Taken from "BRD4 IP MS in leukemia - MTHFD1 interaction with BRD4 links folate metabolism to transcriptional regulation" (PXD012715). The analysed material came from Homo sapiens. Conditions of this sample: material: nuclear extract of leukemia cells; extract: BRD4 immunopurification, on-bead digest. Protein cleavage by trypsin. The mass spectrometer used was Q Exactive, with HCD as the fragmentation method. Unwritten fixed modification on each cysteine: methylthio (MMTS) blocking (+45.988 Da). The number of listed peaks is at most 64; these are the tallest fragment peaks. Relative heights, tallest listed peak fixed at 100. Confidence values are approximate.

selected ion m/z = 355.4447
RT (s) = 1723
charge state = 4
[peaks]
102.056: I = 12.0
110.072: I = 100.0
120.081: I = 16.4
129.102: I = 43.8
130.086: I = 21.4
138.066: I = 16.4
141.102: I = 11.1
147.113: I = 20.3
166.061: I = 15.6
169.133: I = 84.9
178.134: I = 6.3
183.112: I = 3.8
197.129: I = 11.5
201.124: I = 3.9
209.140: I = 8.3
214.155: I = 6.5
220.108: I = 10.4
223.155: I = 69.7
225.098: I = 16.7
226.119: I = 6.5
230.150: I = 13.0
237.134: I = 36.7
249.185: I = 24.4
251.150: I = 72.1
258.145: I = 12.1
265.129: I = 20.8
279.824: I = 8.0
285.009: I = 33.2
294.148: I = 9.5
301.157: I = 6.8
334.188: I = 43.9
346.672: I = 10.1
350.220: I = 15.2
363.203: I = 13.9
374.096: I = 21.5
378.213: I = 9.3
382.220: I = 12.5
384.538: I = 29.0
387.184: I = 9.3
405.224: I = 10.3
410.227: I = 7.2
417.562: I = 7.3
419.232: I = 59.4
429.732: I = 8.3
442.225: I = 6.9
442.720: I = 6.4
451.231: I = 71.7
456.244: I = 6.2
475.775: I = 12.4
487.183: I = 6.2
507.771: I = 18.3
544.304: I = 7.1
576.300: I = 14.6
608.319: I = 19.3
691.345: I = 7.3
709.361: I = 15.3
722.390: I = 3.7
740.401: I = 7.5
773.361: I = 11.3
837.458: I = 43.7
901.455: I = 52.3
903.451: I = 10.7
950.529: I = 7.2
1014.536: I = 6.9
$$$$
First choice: APVHLPQRPEM(+15.99)K - 95%
Elemental formula: C62H103N19O17S
Intensity explained: 53%
Cleavages seen: 7 of 11
Protein match: Bromodomain-containing protein 4 (BRD4, O60885)
Position in protein: 1142-1153
Species: Homo sapiens
Residues whose order the peaks leave open: A1-P2, P6-Q7, R8-E10
Peak identities:
* 147.113 = y1
* 294.148 = y2
* 226.119 = y5³⁺
* 901.455 = y7
* 451.231 = y7²⁺
* 301.157 = y7³⁺
* 1014.536 = y8
* 507.771 = y8²⁺
* 576.300 = y9²⁺
* 384.538 = y9³⁺
* 417.562 = y10³⁺
* 405.224 = b4
* 129.102 = y1-H2O
* 130.086 = y1-NH3
* 230.150 = y2-CH4SO
* 456.244 = y4-CH4SO
* 740.401 = y6-CH4SO
* 837.458 = y7-CH4SO
* 419.232 = y7-CH4SO²⁺
* 442.225 = y7-H2O²⁺
* 442.720 = y7-NH3²⁺
* 475.775 = y8-CH4SO²⁺
* 544.304 = y9-CH4SO²⁺
* 141.102 = a2
* 334.188 = internal PVH
* 350.220 = internal VHL
* 382.220 = internal PQR
* 608.319 = internal PQRPE
* 102.056 = imm E
* 110.072 = imm H